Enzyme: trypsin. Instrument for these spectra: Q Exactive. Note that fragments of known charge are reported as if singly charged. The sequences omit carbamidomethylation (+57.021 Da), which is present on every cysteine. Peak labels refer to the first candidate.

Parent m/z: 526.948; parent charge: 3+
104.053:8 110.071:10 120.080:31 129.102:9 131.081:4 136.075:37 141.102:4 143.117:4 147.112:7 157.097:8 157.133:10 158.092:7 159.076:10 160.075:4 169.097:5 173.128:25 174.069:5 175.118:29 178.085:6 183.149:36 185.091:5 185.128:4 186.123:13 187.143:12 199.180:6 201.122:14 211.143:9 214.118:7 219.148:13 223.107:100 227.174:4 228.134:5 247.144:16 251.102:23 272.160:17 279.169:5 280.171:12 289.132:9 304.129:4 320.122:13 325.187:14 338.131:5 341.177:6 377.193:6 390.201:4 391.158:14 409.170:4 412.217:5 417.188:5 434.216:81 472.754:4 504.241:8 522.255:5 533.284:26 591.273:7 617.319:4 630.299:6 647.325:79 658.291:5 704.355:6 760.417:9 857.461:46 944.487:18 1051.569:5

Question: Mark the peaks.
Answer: [(175.118, "y1+"), (377.193, "y3+"), (434.216, "y4+"), (533.284, "y5+"), (647.325, "y6+"), (760.417, "y7+"), (857.461, "y8+"), (944.487, "y9+"), (472.754, "y9++"), (251.102, "b2+"), (338.131, "b3+"), (409.170, "b4+"), (522.255, "b5+"), (158.092, "y1-NH3+"), (289.132, "y2-NH3+"), (417.188, "y4-NH3+"), (630.299, "y6-NH3+"), (320.122, "b3-H2O+"), (391.158, "b4-H2O+"), (504.241, "b5-H2O+"), (617.319, "b6-H2O+"), (704.355, "b7-H2O+"), (223.107, "a2+"), (129.102, "int VG-CO"), (131.081, "int SA-CO"), (157.097, "int VG"), (157.133, "int AL-CO"), (159.076, "int SA"), (173.128, "int LS-CO"), (183.149, "int PI-CO"), (185.091, "int SP"), (185.128, "int AL"), (186.123, "int NV-CO"), (199.180, "int LL-CO"), (201.122, "int LS"), (211.143, "int PI"), (214.118, "int NV"), (227.174, "int LL"), (228.134, "int IN"), (272.160, "int SAL"), (325.187, "int PIN"), (412.217, "int SPIN"), (104.053, "imm. M"), (136.075, "imm. Y")]

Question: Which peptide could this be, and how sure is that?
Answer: SYSALLSPINVGAMR (confidence 99%)

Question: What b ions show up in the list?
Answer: b2, b3, b4 and b5.

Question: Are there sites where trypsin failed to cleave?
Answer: It has none.